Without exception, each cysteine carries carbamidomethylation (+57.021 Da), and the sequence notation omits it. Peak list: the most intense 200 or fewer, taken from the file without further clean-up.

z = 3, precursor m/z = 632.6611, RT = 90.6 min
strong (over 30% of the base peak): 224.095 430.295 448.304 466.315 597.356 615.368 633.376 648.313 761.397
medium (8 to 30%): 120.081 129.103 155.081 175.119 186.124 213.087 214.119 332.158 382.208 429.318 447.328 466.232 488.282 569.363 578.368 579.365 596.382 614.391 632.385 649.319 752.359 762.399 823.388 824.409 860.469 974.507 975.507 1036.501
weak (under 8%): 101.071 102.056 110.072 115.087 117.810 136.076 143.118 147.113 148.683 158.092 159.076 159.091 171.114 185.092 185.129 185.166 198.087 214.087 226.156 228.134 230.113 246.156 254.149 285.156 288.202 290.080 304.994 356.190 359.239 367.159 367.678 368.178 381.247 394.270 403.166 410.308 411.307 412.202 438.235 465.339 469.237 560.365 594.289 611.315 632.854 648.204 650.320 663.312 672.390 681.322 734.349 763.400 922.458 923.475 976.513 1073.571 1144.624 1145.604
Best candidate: PDPGVQSAAVNVICELAR
Confidence in the match: 0.99
Other contenders: n/a
Mods: only the fixed ones | Elemental formula: C80H134N24O27S | Precursor mass error: +2.3 ppm | Species: Homo sapiens | Neutral mass: 1894.961 Da
Explained peaks: 101.071 -> imm. Q; 102.056 -> imm. E; 158.092 -> y1-NH3; 175.119 -> y1; 185.092 -> a2; 213.087 -> b2; 230.113 -> int SAA; 246.156 -> y2; 254.149 -> int PGV; 285.156 -> int GVQ; 356.190 -> int AAVN; 359.239 -> y3; 367.159 -> b4; 382.208 -> int PGVQ; 403.166 -> int ICE; 438.235 -> a5; 466.232 -> b5; 469.237 -> int PGVQS; 488.282 -> y4; 594.289 -> b6; 648.313 -> y5; 649.319 -> y5 iso1; 650.320 -> y5 iso2; 663.312 -> b7-H2O; 681.322 -> b7; 734.349 -> b8-H2O; 752.359 -> b8; 761.397 -> y6; 762.399 -> y6 iso1; 763.400 -> y6 iso2; 823.388 -> b9; 860.469 -> y7; 922.458 -> b10; 974.507 -> y8; 975.507 -> y8 iso1; 976.513 -> y8 iso2; 1036.501 -> b11; 1073.571 -> y9; 1144.624 -> y10

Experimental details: The sample was obtained from Homo sapiens. Sample conditions: material: colon tissue; method: LC-MS/MS, Q Exactive HF. The spectra were recorded with HCD fragmentation.